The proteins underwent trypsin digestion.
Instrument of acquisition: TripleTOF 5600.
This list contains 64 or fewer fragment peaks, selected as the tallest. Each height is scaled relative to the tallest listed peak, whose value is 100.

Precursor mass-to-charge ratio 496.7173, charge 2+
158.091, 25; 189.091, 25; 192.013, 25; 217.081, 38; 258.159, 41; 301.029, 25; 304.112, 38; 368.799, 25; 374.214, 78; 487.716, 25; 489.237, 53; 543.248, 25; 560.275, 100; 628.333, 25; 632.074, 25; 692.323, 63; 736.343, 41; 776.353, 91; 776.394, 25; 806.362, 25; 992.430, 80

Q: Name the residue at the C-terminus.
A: Arginine, symbol R.

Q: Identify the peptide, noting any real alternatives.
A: SESEADQAR
ID confidence: confident

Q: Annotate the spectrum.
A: 158.09 -> y1-17; 217.08 -> b2; 304.11 -> b3; 374.21 -> y3; 487.72 -> prec-18(2+); 489.24 -> y4; 543.25 -> y5-17; 560.28 -> y5; 776.35 -> y7; 992.43 -> prec

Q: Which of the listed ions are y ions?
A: y3, y4, y5 and y7.